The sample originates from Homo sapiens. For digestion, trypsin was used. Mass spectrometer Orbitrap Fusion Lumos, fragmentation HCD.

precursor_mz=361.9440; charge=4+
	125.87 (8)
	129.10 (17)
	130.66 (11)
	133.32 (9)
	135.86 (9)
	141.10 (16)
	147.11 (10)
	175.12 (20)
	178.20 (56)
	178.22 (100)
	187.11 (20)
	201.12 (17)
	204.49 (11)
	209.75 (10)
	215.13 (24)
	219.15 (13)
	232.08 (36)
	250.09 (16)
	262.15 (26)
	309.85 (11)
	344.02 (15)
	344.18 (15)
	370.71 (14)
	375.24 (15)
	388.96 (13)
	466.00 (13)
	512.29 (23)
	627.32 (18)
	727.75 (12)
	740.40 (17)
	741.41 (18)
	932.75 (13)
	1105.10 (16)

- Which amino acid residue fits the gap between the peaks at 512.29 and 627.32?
  Here the gap is 115.03, a match for aspartate (D) with its residue mass of 115.03.

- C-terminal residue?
  Arginine, R.

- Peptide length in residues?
  It contains 11 residues.

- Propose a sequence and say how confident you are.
  VFSEK[+114.0429]LDHLSR
Reliability: almost certain
Not ruled out: none in contention

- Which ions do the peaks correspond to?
  175.12 is y1, 219.15 is a2, 262.15 is y2, 344.18 is b5-H2O++, 370.71 is y6++, 375.24 is y3, 512.29 is y4, 627.32 is y5, 740.40 is y6

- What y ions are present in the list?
  y1, y2, y3, y4, y5 and y6.

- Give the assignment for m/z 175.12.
  m/z 175.12: y1, the last residue (R), charge 1+.

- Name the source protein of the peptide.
  E3 ubiquitin-protein ligase RNF123 (RNF123, Q5XPI4), residues 810 to 820.

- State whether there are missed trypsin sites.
  None.